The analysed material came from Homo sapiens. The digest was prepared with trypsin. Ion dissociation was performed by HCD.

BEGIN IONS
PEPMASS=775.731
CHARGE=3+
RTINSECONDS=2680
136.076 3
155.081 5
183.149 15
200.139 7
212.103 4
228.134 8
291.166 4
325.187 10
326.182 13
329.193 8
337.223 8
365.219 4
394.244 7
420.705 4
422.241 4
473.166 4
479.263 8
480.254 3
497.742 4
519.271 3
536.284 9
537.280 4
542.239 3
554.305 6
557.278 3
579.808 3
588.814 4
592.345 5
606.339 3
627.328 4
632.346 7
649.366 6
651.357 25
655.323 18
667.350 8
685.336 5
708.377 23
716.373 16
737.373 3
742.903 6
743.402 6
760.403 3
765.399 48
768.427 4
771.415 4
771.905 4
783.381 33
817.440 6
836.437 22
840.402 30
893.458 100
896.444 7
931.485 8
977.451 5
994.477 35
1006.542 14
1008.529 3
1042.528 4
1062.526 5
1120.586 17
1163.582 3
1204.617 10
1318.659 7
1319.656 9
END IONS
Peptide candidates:
* (ac)-GPMTGGIQGPGPINIGAGGPPQGPR, good, 90%
PTMs: acetylation on the N-terminus; Formula: C100H161N31O31S; Theoretical neutral mass: 2324.1695 Da; Share of listed intensity explained: 53%; Cleavages seen: 11 of 24; Protein match: Cleavage stimulation factor subunit 2 tau variant (CSTF2T, Q9H0L4); Protein's organism: Homo sapiens; Neutral mass: 2324.171 Da
Fragment assignments:
155.081,internal GP
200.139,internal IN-CO
212.103,internal GPG
228.134,internal IN
325.187,internal PIN
326.182,y6(2+)
329.193,y3
365.219,internal PGPI
479.263,internal PGPIN
537.280,y5-NH3
554.305,y5
557.278,internal PMTGGI
592.345,internal PGPINI
651.357,y6
708.377,y7
742.903,y16(2+)
743.402,y16(2+) iso1
765.399,y8
771.415,y17(2+)
836.437,y9
893.458,y10
977.451,b11-H2O
1006.542,y11
1120.586,y12